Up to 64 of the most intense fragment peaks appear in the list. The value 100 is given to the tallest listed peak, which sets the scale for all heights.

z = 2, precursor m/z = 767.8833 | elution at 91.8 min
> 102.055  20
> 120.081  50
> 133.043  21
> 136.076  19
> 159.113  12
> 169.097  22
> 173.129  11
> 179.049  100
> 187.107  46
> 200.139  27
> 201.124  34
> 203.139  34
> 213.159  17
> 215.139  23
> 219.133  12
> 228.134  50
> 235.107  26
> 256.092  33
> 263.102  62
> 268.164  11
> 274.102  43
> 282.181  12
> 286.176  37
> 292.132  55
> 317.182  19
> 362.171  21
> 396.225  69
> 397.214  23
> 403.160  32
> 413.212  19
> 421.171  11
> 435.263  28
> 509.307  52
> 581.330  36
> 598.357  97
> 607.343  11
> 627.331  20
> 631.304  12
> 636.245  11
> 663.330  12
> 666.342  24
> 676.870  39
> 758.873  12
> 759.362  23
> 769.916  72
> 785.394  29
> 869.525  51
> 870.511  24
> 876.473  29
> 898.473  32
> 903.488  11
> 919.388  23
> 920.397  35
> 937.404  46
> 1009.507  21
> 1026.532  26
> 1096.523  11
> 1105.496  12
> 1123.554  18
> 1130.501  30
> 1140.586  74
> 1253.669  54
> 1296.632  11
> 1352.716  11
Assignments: 203.14 [y2] | 317.18 [y3] | 598.36 [y6] | 263.10 [b2] | 362.17 [b3] | 636.25 [b5] | 937.40 [b8] | 1105.50 [b10] | 581.33 [y6-NH3] | 235.11 [a2] | 758.87 [p-H2O^2+] | 759.36 [p-NH3^2+] | 282.18 [int. LPA] | 396.23 [int. PALN] | 509.31 [int. PALNL] | 120.08 [imm(F)] | 133.04 [imm(C(cam))]
ID: DFVNC[+57.0215]STLPALNLA (prob. 99%)
Modified residues: carbamidomethylation on C5 | Error: +1.5 ppm | Cleavages seen: 7 of 13 | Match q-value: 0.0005 | Cleavage: one end was not made by the enzyme | Order not shown by the fragments: D1-F2, N4-C5, S6-L8, P9-A10, L13-A14

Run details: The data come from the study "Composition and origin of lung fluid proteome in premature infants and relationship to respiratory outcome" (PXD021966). Taxonomy: Homo sapiens. The proteins had been digested by trypsin. Spectra from Q Exactive, fragmentation method HCD.